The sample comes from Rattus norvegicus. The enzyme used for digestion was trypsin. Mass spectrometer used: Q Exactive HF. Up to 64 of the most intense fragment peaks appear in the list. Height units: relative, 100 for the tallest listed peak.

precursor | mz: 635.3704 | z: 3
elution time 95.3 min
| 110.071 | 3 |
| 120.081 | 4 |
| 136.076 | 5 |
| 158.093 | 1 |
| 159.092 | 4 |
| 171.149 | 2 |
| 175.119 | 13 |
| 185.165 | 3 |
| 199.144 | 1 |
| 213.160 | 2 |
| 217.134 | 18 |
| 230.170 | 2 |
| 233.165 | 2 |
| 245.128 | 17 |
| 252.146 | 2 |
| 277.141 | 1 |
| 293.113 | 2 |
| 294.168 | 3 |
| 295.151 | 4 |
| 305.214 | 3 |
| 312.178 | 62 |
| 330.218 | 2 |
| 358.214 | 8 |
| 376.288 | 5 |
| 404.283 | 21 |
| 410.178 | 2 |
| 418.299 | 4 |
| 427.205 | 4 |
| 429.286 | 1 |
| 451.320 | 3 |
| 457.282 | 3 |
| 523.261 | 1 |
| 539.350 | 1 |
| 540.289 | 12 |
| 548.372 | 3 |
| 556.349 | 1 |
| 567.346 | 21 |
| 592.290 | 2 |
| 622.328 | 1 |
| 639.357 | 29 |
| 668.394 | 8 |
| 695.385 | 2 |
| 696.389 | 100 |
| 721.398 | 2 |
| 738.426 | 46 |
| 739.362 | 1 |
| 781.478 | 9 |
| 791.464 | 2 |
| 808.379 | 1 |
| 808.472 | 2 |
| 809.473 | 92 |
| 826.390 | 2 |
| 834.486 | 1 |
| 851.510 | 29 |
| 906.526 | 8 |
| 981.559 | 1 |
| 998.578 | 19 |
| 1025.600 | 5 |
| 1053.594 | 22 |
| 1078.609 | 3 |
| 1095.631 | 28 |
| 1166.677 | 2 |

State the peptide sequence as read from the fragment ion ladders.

Precursor neutral mass is 1903.089 Da (m/z 635.3704, charge state 3+).

y series read C-terminus first; origin at water plus a proton (19.018):
y1 175.119: +156.101 = R
y2 312.178: +137.059 = H
y3 427.205: +115.027 = D
y4 540.289: +113.084 = L/I
y5 639.357: +99.068 = V
y6 738.426: +99.069 = V
y7 851.510: +113.084 = L/I
y8 998.578: +147.068 = F
y9 1095.631: +97.053 = P
MH+ exceeds the last y ion by 808.47, corresponding to an unread stretch

b ladder, read from the N-terminal end, beginning with a proton (1.007):
b1 404.283: +403.276 = V with the terminal +304.21
b2 567.346: +163.063 = Y
b3 696.389: +129.043 = E
b4 809.473: +113.084 = L/I
b5 906.526: +97.053 = P
b6 1053.594: +147.068 = F
b7 1166.677: +113.083 = L/I

Peptide match [+304.2071]-VYELPFIVVLDHR; calc. mass 1903.089 Da. The masses do not tell L from I, so that choice is not read from the ladders.

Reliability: 99%
Fragment matches: [(110.071, "immonium H"), (120.081, "immonium F"), (136.076, "immonium Y"), (158.093, "y1-NH3"), (171.149, "internal VV-CO"), (175.119, "y1"), (185.165, "internal IV-CO"), (199.144, "internal VV"), (213.160, "internal IV"), (217.134, "internal PF-CO"), (245.128, "internal PF"), (293.113, "internal YE"), (294.168, "y2-H2O"), (295.151, "y2-NH3"), (305.214, "intact tag"), (312.178, "y2"), (358.214, "internal LPF"), (376.288, "a1"), (404.283, "b1"), (410.178, "y3-NH3"), (427.205, "y3"), (457.282, "internal PFIV"), (523.261, "y4-NH3"), (539.350, "a2"), (540.289, "y4"), (556.349, "internal PFIVV"), (567.346, "b2"), (622.328, "y5-NH3"), (639.357, "y5"), (668.394, "a3"), (696.389, "b3"), (721.398, "y6-NH3"), (738.426, "y6"), (781.478, "a4"), (791.464, "b4-H2O"), (809.473, "b4"), (834.486, "y7-NH3"), (851.510, "y7"), (906.526, "b5"), (981.559, "y8-NH3"), (998.578, "y8"), (1025.600, "a6"), (1053.594, "b6"), (1078.609, "y9-NH3"), (1095.631, "y9"), (1166.677, "b7")]